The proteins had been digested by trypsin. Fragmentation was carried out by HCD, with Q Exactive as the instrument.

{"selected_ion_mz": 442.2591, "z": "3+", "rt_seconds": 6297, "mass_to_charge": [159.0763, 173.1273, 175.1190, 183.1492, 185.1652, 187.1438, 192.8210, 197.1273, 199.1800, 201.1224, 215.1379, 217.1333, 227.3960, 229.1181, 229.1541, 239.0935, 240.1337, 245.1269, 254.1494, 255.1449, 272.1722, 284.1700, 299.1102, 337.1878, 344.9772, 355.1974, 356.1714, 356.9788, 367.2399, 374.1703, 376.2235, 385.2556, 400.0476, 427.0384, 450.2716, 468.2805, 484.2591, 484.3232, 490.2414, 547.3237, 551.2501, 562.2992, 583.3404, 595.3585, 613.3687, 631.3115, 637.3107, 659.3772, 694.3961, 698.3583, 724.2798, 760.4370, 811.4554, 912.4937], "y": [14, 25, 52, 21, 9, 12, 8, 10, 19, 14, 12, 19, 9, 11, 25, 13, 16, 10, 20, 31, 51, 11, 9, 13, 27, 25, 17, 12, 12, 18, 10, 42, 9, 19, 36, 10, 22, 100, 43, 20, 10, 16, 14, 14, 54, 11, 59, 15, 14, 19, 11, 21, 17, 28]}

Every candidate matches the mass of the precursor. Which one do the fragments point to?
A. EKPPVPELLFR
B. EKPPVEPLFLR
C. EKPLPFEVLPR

Answer C: EKPLPFEVLPR.

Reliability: 0.99
Annotation:
m/z 484.32: y4
m/z 613.37: y5
m/z 175.12: y1
m/z 272.17: y2
m/z 385.26: y3
m/z 450.27: b4-H2O
m/z 255.14: y2-NH3
m/z 355.20: b3
m/z 760.44: y6
m/z 547.32: b5-H2O
m/z 217.13: PF-CO internal
m/z 374.17: PFE internal
m/z 240.13: b2-H2O
m/z 694.40: b6-H2O
m/z 595.36: y5-H2O
m/z 201.12: EV-CO internal
m/z 337.19: b3-H2O
m/z 229.12: EV internal
m/z 468.28: b4
m/z 245.13: PF internal